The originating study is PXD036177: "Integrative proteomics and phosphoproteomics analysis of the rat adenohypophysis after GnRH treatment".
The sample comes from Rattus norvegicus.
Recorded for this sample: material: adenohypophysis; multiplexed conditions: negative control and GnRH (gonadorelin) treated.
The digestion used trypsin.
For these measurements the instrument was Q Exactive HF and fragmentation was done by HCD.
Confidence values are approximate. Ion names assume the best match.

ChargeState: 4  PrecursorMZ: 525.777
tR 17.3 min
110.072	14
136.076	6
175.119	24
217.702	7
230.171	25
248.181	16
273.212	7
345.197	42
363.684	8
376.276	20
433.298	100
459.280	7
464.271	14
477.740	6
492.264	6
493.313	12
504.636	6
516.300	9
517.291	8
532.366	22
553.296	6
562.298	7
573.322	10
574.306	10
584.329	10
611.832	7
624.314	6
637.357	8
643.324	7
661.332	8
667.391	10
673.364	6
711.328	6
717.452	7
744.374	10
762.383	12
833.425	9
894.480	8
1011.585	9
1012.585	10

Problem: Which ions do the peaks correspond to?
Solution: 230.171 is cleaved tag, 376.276 is y1, 433.298 is y2, 517.291 is b3, 532.366 is y3, 574.306 is b4, 643.324 is b5-H2O, 661.332 is b5, 717.452 is y6, 744.374 is b6-H2O, 762.383 is b6, 833.425 is b7

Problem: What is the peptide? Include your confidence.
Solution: [+229.1629]-EGTGSTATSSSSTGGAVGK[+229.1629] (almost certain)

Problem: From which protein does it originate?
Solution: Eukaryotic translation initiation factor 3 subunit H (Eif3h, Q6P9U8), residues 6 to 24 (not unique: other genes encoding it, 1).